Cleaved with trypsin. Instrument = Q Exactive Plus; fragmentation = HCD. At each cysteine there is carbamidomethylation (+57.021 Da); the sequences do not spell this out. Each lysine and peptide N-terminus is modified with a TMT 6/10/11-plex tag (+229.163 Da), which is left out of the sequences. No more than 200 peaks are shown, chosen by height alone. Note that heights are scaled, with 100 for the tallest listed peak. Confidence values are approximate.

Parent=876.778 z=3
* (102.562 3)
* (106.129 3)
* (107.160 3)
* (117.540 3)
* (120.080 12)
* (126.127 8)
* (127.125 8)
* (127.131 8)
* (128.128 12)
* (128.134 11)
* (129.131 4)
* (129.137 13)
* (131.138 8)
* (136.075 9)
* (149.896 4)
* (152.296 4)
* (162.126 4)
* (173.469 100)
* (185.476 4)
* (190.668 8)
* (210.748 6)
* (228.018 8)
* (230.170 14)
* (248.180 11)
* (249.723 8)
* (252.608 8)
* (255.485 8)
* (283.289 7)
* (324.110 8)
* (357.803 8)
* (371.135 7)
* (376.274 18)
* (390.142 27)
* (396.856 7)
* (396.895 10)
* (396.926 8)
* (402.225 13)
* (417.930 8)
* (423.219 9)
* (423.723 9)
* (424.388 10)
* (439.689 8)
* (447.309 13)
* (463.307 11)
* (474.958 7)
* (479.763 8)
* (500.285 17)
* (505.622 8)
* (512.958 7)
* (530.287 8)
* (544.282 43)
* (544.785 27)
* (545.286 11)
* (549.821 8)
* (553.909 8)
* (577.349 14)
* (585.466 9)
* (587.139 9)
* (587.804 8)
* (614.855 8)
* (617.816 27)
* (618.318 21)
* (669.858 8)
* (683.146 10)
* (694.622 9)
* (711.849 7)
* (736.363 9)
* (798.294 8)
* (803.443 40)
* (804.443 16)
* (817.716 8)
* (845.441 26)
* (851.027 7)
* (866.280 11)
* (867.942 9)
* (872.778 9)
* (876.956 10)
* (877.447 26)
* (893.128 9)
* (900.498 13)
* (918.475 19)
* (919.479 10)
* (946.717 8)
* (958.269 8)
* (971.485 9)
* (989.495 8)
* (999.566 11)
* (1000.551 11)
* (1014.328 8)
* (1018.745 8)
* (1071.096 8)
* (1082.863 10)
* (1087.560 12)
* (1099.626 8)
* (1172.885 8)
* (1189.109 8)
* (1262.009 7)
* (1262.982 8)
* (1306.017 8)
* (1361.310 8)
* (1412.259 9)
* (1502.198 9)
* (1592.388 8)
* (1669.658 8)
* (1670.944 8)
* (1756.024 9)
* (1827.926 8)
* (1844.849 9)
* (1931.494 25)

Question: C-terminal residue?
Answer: It is lysine (K).

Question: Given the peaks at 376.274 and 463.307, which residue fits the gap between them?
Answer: Observed difference: 87.033. Matching residue: serine (S). Residue mass: 87.032.

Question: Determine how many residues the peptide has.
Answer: Residues: 18.

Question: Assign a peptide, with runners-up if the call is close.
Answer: TYHVDLEFYAEIDPENSK
Confidence in the match: 99%
Other candidates: n/a

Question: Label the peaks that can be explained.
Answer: y1 = 376.274, y2 = 463.307, y3 = 577.349, y5 = 803.443, y5²⁺ = 402.225, y6 = 918.475, b5²⁺ = 423.219, b6²⁺ = 479.763, b7 = 1087.560, b7²⁺ = 544.282, b8²⁺ = 617.816, immonium F = 120.080, immonium Y = 136.075, whole tag = 230.170, reporter ion = 126.127, reporter ion = 127.125, reporter ion = 127.131, reporter ion = 128.128, reporter ion = 128.134, reporter ion = 129.131, reporter ion = 129.137, reporter ion = 131.138, b5²⁺ 13C = 423.723, b7²⁺ 13C = 544.785, b7²⁺ 13C2 = 545.286, b8²⁺ 13C = 618.318, y5 13C = 804.443, y6 13C = 919.479

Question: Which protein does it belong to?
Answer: Putative Co-chaperone protein (CTHT_0005590, G0RY65, Chaetomium thermophilum), residues 61 to 78.